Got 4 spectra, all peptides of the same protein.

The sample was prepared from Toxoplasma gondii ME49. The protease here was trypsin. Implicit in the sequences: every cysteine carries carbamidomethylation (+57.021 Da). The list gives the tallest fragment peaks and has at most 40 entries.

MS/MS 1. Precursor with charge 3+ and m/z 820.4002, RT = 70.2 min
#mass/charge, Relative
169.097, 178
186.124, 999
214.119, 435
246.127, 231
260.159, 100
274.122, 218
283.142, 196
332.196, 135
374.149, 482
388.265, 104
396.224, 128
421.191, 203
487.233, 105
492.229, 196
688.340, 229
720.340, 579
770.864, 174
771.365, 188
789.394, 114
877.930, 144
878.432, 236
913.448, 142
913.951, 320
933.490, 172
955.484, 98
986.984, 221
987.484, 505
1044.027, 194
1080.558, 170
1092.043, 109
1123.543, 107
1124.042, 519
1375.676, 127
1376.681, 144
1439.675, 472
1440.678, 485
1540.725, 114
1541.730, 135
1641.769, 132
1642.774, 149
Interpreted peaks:
186.124: a2
214.119: b2
246.127: int. CL-CO
274.122: int. CL
332.196: int. LFA
374.149: b3
421.191: int. CLF
487.233: b4
492.229: int. CLFA
688.340: y12-CH4SO^2
720.340: y12^2
770.864: y13^2
771.365: y13^2 M+1
877.930: y15^2
878.432: y15^2 M+1
913.448: y16^2
933.490: y8
986.984: y17^2
987.484: y17^2 M+1
1080.558: y9
1123.543: y19^2
1375.676: y12-CH4SO
1376.681: y12-CH4SO M+1
1439.675: y12
1440.678: y12 M+1
1540.725: y13
1541.730: y13 M+1
1641.769: y14
1642.774: y14 M+1
Putative IDs:
* NVCLFALTTPM[+15.9949]DFGTEEEKLK (0.99)

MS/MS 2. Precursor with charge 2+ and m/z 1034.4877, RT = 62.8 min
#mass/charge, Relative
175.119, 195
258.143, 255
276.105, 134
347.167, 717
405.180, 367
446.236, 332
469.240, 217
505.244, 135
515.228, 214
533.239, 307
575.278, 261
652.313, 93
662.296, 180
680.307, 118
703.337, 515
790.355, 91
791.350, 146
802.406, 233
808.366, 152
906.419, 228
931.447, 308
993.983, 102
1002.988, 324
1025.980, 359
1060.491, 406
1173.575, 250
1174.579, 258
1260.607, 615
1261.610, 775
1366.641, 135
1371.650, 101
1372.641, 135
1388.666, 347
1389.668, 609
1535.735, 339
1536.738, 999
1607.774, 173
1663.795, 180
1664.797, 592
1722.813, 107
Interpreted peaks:
175.119: y1
258.143: b3
347.167: y3
405.180: b4
446.236: y4
469.240: b6-CH4SO
505.244: a6
515.228: b6-H2O
533.239: b6
575.278: y5
652.313: a7
662.296: b7-H2O
680.307: b7
703.337: y6
790.355: b8-H2O
802.406: y7
808.366: b8
931.447: y8
1025.980: parent-NH3^2
1060.491: y9
1173.575: y10
1174.579: y10 M+1
1260.607: y11
1261.610: y11 M+1
1371.650: y12-NH3
1388.666: y12
1535.735: y13
1663.795: y15
Putative IDs:
* TGVM[+15.9949]GAFQSLEEVQEVGDR (0.99)

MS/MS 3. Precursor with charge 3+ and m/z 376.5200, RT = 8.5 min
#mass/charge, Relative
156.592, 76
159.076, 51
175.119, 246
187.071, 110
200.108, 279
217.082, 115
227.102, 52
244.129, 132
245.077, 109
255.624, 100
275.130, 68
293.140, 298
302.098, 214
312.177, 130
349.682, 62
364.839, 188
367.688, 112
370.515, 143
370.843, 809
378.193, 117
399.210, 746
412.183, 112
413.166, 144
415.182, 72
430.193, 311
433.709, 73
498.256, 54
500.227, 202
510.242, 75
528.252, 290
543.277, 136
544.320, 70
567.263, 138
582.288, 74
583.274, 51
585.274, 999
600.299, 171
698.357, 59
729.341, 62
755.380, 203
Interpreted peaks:
156.592: y2^2
159.076: int. EG-CO
175.119: y1
187.071: int. EG
200.108: y3^2
217.082: int. ES
227.102: b2-NH3
244.129: b2
245.077: int. DE
255.624: y4-H2O^2
293.140: y5^2
302.098: int. DEG
312.177: y2
349.682: y6^2
370.515: parent-H2O^3
370.843: parent-NH3^3
378.193: y7^2
399.210: y3
412.183: b4-H2O
413.166: b4-NH3
415.182: int. DEGL
430.193: b4
433.709: y8-H2O^2
500.227: y9^2
510.242: y4-H2O
528.252: y4
543.277: b5
567.263: y5-H2O
582.288: b6-H2O
583.274: b6-NH3
585.274: y5
600.299: b6
698.357: y6
729.341: b7
755.380: y7
Putative IDs:
* KDEGLGESHR (0.99)

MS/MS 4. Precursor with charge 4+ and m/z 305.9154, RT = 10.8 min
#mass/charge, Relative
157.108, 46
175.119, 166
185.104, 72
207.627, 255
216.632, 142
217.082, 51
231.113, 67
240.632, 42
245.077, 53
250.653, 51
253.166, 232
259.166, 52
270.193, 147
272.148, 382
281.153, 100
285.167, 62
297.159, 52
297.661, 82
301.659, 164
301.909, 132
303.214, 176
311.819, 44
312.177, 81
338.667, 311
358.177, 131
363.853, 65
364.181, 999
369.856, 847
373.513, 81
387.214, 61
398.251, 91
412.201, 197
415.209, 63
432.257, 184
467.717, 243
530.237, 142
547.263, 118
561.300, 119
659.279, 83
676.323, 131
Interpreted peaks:
157.108: y1-H2O
175.119: y1
207.627: y3-H2O^2
216.632: y3^2
217.082: int. DE-CO
245.077: int. DE
253.166: b2-NH3
270.193: b2
272.148: y4-H2O^2
281.153: y4^2
285.167: int. RQ
301.659: parent-NH3^4
301.909: parent-NH3^4 M+1
303.214: y2
338.667: y5^2
369.856: y8^3
398.251: b3
412.201: y6^2
432.257: y3
467.717: y7-NH3^2
547.263: int. RQFD
561.300: y4
676.323: y5
Putative IDs:
* LRQFDEEKR (0.99)

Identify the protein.
Acetyl-CoA carboxylase ACC1 (ACC1, S8FE00).